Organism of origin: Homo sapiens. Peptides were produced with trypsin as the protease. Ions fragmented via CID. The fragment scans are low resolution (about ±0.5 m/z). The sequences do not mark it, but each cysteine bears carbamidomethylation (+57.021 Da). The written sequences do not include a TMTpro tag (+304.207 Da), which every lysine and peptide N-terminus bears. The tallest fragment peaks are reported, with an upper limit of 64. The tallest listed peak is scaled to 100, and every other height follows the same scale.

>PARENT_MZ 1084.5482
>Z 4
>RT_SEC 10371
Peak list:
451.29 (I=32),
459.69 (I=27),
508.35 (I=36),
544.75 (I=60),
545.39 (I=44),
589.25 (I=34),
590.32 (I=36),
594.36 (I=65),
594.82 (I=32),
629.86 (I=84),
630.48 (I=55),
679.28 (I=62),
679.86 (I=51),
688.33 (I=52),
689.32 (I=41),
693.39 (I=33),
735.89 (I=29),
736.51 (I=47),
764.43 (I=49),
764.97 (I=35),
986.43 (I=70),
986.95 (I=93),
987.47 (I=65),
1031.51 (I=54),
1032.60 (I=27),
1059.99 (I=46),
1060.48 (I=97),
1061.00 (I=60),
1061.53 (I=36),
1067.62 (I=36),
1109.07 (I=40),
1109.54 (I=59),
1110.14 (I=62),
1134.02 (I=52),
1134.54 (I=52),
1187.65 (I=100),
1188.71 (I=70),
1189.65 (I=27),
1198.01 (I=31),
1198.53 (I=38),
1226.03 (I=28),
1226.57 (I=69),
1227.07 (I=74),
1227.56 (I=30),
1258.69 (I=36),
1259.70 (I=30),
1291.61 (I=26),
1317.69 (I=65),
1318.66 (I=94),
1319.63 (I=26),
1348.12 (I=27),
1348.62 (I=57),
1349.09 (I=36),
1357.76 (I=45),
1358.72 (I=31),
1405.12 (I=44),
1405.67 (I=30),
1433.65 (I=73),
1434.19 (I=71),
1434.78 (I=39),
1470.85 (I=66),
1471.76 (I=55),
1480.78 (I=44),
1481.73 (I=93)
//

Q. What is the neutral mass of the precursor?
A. The expression (m/z − 1.00728) × 4 evaluates to 4334.164 Da.

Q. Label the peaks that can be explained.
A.
451.29 → y1 +K
508.35 → y2 +G
693.39 → y4 +NA
764.43 → y5 +A
1134.02 → y17^2
1198.01 → y18^2 +Q
1226.57 → y19^2 +G
1348.62 → y21^2 +DE
1405.12 → y22^2 +I
1433.65 → y23^2 +G
590.32 → b3 +DVA
459.69 → b6^2 +QEA
1031.51 → b7 +L
1187.65 → b9 +GV
1258.69 → b10 +A
1357.76 → b11 +V
1470.85 → b12 +I
735.89 → b12^2
1109.54 → b19^2
1032.60 → b7 isotope
1188.71 → b9 isotope
1259.70 → b10 isotope
1358.72 → b11 isotope
1471.76 → b12 isotope

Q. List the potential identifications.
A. DVAQEALGVAVIGIDEGQFFPDIVEFCEAM(+15.99)ANAGK
Match confidence: very high

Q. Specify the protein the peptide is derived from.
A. Thymidine kinase, cytosolic (TK1, P04183), residues 83 to 117.

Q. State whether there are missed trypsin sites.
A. Missed cleavages: none.